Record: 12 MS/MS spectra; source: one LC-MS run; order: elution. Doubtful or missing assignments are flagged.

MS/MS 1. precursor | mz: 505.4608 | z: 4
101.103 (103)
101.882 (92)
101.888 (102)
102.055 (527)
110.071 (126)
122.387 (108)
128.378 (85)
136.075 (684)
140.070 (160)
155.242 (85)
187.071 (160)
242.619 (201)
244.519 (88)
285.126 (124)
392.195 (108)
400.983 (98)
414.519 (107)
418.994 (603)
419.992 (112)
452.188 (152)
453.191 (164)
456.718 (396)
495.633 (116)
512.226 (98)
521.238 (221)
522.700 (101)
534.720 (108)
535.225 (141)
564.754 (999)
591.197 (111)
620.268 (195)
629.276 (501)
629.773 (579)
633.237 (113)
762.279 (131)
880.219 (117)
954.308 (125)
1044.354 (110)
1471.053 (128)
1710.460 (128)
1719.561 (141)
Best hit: M(ox)AHGYGEESEEERGHER, 0.90
Backbone bonds with an ion: 6 of 16
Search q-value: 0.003
Stretches of unproven order: M1-G6, E12-R17
Fragment assignments:
392.20 → y6++
456.72 → y7++
521.24 → y8++
564.75 → y9++
629.28 → y10++
633.24 → b6
762.28 → b7
512.23 → y8-H2O++
620.27 → y10-H2O++
187.07 → int. GE
102.06 → Imm-E
110.07 → Imm-H
136.08 → Imm-Y
629.77 → y10++ isotope

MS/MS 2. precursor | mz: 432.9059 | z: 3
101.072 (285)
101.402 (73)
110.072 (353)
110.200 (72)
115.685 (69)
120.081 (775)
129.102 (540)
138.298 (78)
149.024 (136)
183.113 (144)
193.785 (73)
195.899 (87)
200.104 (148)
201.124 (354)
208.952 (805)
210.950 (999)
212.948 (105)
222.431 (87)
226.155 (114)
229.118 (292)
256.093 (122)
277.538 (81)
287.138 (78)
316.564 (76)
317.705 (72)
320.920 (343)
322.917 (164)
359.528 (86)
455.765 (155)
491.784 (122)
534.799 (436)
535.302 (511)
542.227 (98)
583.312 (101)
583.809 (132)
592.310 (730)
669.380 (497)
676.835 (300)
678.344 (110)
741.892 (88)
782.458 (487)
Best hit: LDSAQITQHRK, 0.99
Backbone bonds with an ion: 5 of 10
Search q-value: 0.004
Stretches of unproven order: S3-A4, T7-K11
Fragment assignments:
669.38 → y5
782.46 → y6
455.77 → y7++
534.80 → y9++
592.31 → y10++
229.12 → b2
129.10 → y1-H2O
583.31 → y10-H2O++
201.12 → a2
101.07 → Imm-Q
110.07 → Imm-H
535.30 → y9++ isotope
583.81 → y10-H2O++ isotope

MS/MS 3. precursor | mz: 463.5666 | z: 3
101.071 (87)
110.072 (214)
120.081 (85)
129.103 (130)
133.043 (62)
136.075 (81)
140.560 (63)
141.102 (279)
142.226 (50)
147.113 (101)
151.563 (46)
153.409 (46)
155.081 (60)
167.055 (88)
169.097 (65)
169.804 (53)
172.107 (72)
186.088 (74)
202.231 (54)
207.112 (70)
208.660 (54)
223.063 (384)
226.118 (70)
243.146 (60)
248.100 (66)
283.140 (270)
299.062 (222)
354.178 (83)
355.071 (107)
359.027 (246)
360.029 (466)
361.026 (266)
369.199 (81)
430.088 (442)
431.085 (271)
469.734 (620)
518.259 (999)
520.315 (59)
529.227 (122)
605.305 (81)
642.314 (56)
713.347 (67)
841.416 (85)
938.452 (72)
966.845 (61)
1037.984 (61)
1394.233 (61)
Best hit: APGQPPGAALC(cam)HGR, 0.99
Backbone bonds with an ion: 10 of 13
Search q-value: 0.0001
Stretches of unproven order: A1-P2, H12-R14
Fragment assignments:
369.20 → y3
529.23 → y4
642.31 → y5
713.35 → y6
841.42 → y8
938.45 → y9
469.73 → y9++
518.26 → y10++
169.10 → b2
226.12 → b3
354.18 → b4
605.31 → b7
141.10 → a2
155.08 → int. PG
186.09 → int. GQ
283.14 → int. PGQ
101.07 → Imm-Q
110.07 → Imm-H
133.04 → Imm-C(cam)

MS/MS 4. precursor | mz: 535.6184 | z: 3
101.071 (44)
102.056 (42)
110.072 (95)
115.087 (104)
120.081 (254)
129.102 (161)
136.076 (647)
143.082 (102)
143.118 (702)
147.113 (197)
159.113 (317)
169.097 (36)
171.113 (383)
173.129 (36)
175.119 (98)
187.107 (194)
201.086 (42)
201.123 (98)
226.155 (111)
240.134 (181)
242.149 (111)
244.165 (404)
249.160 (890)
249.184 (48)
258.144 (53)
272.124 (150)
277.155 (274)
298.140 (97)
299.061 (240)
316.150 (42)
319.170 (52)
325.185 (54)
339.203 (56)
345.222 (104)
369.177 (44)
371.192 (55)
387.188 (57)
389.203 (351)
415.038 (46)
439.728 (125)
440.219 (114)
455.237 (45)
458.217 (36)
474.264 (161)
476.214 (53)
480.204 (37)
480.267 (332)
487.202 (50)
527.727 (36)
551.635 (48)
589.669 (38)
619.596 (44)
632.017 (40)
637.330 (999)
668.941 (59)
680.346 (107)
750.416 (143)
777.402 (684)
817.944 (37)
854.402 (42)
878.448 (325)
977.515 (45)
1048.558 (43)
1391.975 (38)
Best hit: AVSVEAAVTPAEPHAR, 0.99
Backbone bonds with an ion: 9 of 15
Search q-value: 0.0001
Stretches of unproven order: A1-V2, V4-A6, A11-E12, P13-A15
Fragment assignments:
175.12 → y1
480.27 → y4
680.35 → y6
777.40 → y7
389.20 → y7++
878.45 → y8
439.73 → y8++
977.52 → y9
1048.56 → y10
171.11 → b2
258.14 → b3
240.13 → b3-H2O
339.20 → b4-H2O
143.12 → a2
242.15 → int. AAV
272.12 → int. EAA
298.14 → int. PAE
316.15 → int. SVE
371.19 → int. VEAA
387.19 → int. SVEA
102.06 → Imm-E
110.07 → Imm-H

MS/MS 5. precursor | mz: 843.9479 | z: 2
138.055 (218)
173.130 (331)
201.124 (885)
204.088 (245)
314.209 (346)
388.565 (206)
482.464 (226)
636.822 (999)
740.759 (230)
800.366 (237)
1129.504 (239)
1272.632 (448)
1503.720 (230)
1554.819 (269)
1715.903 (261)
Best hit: TVLTPATSHM(ox)GSVTIR, 0.60; alternatively none of these, 0.40
Fragment assignments:
1272.63 → y12
636.82 → y12++
201.12 → b2
314.21 → b3
173.13 → a2

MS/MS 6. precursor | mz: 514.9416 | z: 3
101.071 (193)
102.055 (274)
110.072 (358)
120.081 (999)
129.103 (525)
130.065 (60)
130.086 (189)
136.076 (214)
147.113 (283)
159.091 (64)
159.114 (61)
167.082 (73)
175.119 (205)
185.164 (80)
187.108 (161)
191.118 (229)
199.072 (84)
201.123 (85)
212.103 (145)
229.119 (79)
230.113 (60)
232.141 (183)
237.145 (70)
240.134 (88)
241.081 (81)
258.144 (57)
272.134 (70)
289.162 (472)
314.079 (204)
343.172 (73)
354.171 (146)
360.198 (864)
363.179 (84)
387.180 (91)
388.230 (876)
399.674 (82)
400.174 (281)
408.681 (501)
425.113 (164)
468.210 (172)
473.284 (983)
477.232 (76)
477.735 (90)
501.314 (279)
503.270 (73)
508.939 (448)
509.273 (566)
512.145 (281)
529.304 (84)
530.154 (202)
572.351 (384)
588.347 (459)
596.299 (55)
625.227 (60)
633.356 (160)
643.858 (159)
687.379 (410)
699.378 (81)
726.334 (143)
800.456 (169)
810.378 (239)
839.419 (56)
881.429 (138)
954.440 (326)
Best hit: QEVEKELDVLQGR, 0.99
Backbone bonds with an ion: 8 of 12
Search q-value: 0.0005
Stretches of unproven order: Q1-E4, K5-E6
Fragment assignments:
175.12 → y1
232.14 → y2
360.20 → y3
473.28 → y4
237.15 → y4++
572.35 → y5
687.38 → y6
800.46 → y7
529.30 → y9++
343.17 → y3-NH3
241.08 → b2-NH3
468.21 → b4-H2O
596.30 → b5-H2O
726.33 → b6-NH3
363.18 → b6-H2O++
839.42 → b7-NH3
954.44 → b8-NH3
477.23 → b8-H2O++
101.07 → a1
230.11 → a2
508.94 → p-H2O+++
509.27 → p-NH3+++
102.06 → Imm-E
477.74 → b8-H2O++ isotope

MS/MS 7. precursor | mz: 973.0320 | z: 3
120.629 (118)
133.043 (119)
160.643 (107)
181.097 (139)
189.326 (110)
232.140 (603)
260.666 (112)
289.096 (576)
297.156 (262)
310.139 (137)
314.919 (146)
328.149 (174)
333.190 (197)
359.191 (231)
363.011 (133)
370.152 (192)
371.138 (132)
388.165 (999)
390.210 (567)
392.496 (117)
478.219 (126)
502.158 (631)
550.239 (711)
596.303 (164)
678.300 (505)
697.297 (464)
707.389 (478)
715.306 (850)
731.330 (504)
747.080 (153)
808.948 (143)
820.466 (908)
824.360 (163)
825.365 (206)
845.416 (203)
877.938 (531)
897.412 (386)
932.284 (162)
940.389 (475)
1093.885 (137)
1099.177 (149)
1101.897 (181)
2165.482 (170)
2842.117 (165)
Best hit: QC(cam)VPTEPC(cam)EDAEDDC(cam)GNDFQC(cam)GTGR, 0.90
Backbone bonds with an ion: 10 of 24
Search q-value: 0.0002
Stretches of unproven order: Q1-C2, P4-E6, P7-N17, G24-R25
Fragment assignments:
232.14 → y2
333.19 → y3
390.21 → y4
550.24 → y5
678.30 → y6
825.37 → y7
940.39 → y8
1101.90 → y19++
289.10 → b2
388.17 → b3
715.31 → b6
370.15 → b3-H2O
371.14 → b3-NH3
697.30 → b6-H2O
310.14 → int. PTE-H2O
328.15 → int. PTE
502.16 → int. PC(cam)ED
133.04 → Imm-C(cam)

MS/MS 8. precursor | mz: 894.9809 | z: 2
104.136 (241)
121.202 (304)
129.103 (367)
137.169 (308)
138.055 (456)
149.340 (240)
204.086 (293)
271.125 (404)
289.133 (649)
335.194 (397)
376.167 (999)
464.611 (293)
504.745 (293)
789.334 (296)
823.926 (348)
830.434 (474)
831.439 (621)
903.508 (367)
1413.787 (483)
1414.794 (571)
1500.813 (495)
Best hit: C(cam)KSPNSIVIVENLTSK, 0.90
Backbone bonds with an ion: 4 of 15
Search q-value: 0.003
Stretches of unproven order: C1-K2, P4-V8, I9-L13, T14-K16
Fragment assignments:
335.19 → y3
903.51 → y8
1413.79 → y13
1500.81 → y14
289.13 → b2
376.17 → b3
129.10 → y1-H2O
271.13 → b2-H2O
1414.79 → y13 isotope

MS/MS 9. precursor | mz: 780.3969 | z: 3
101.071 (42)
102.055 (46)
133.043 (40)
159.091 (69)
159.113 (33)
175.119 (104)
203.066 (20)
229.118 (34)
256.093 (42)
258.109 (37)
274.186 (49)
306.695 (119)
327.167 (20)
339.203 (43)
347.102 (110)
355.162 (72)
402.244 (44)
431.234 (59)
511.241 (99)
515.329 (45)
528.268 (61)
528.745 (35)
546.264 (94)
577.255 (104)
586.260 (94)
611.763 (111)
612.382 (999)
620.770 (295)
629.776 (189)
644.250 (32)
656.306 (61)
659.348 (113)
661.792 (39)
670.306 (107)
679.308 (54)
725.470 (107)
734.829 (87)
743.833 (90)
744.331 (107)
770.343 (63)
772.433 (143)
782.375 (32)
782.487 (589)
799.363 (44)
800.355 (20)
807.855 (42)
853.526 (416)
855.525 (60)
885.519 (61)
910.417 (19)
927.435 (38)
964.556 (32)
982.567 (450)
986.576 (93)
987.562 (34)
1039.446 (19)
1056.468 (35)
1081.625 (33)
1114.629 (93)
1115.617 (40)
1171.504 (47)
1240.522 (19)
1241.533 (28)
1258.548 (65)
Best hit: QGWRPSSQEDSVEAGLPLQVR, 0.99
Backbone bonds with an ion: 14 of 20
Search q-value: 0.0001
Stretches of unproven order: Q1-R4, P5-Q8
Fragment assignments:
175.12 → y1
274.19 → y2
402.24 → y3
515.33 → y4
612.38 → y5
306.70 → y5++
725.47 → y6
782.49 → y7
853.53 → y8
982.57 → y9
1081.63 → y10
528.27 → b4
927.44 → b8
528.75 → b9++
1171.50 → b10
586.26 → b10++
1258.55 → b11
629.78 → b11++
679.31 → b12++
743.83 → b13++
807.86 → b15++
964.56 → y9-H2O
511.24 → b4-NH3
910.42 → b8-NH3
1039.45 → b9-NH3
577.26 → b10-H2O++
1240.52 → b11-H2O
620.77 → b11-H2O++
670.31 → b12-H2O++
734.83 → b13-H2O++
770.34 → b14-H2O++
101.07 → a1
203.07 → int. DS
229.12 → int. VE
258.11 → int. QE
339.20 → int. PLQ
644.25 → int. PSSQED
102.06 → Imm-E
159.09 → Imm-W
744.33 → b13++ isotope
1241.53 → b11-H2O isotope
Likely co-fragmented peptide: ADC(cam)VQTLLLDQQR (2+, m/z 780.40): b3 347.10, y3 431.23, y4 546.26, y5 659.35, y6 772.43, y7 885.52

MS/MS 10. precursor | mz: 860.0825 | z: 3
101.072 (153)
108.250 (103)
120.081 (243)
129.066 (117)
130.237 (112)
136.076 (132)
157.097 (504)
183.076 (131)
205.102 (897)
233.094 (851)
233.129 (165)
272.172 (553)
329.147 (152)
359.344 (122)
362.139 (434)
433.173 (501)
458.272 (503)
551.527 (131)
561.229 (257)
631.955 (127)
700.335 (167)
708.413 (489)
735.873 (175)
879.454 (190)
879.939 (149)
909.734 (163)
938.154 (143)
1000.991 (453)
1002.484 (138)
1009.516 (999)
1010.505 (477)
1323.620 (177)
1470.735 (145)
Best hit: TMEAQPYSTVGNSNNYLHLSVPR, 0.90
Backbone bonds with an ion: 9 of 22
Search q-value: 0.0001
Stretches of unproven order: T1-M2, P6-Y7, S8-V10, G11-L17, H18-L19, S20-V21, P22-R23
Fragment assignments:
272.17 → y2
458.27 → y4
708.41 → y6
1470.74 → y13
735.87 → y13++
879.45 → y16++
1009.52 → y18++
233.09 → b2
362.14 → b3
433.17 → b4
561.23 → b5
1000.99 → y18-NH3++
205.10 → a2
157.10 → int. VG
329.15 → int. EAQ
101.07 → Imm-Q
136.08 → Imm-Y

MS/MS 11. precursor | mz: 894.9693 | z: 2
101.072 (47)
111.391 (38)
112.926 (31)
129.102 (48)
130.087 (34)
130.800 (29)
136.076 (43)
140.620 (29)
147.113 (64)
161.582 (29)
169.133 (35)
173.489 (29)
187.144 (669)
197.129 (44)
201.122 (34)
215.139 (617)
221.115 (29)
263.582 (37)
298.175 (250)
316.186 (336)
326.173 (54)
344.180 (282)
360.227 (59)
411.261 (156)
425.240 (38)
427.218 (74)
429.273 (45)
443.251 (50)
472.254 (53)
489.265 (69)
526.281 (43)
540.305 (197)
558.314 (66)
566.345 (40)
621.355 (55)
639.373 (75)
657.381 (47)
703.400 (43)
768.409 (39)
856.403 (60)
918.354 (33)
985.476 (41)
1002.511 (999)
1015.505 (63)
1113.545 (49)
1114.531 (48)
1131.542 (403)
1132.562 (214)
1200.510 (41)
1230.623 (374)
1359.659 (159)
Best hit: TITLEVEPSDTIENVK at M+1, 0.90
Backbone bonds with an ion: 10 of 15
Stretches of unproven order: T1-I2, P8-D10, T11-I12, N14-V15
Fragment assignments:
147.11 → y1
360.23 → y3
489.27 → y4
703.40 → y6
1002.51 → y9
1131.54 → y10
1230.62 → y11
1359.66 → y12
215.14 → b2
316.19 → b3
429.27 → b4
558.31 → b5
657.38 → b6
129.10 → y1-H2O
130.09 → y1-NH3
985.48 → y9-NH3
1113.55 → y10-H2O
1114.53 → y10-NH3
197.13 → b2-H2O
298.18 → b3-H2O
411.26 → b4-H2O
540.31 → b5-H2O
639.37 → b6-H2O
768.41 → b7-H2O
187.14 → a2
326.17 → int. VEP
344.18 → int. TLE
443.25 → int. TLEV

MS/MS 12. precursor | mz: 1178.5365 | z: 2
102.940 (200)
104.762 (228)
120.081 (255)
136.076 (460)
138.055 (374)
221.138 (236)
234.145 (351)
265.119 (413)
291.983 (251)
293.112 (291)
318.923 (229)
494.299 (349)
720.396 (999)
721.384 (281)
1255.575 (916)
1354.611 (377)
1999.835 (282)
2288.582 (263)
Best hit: EYYFAEAQVADFSDPEFISK, 0.90
Backbone bonds with an ion: 5 of 19
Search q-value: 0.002
Stretches of unproven order: E1-Y2, Y3-V9, A10-D14, P15-E16, F17-I18, S19-K20
Fragment assignments:
234.15 → y2
494.30 → y4
720.40 → y6
1255.58 → y11
293.11 → b2
265.12 → a2
120.08 → Imm-F
136.08 → Imm-Y

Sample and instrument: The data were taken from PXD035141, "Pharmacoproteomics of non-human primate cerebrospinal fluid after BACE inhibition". Sample origin: Macaca mulatta. Sample details: material: cerebrospinal fluid. Proteolytic enzyme: trypsin. Setup: Q Exactive, HCD.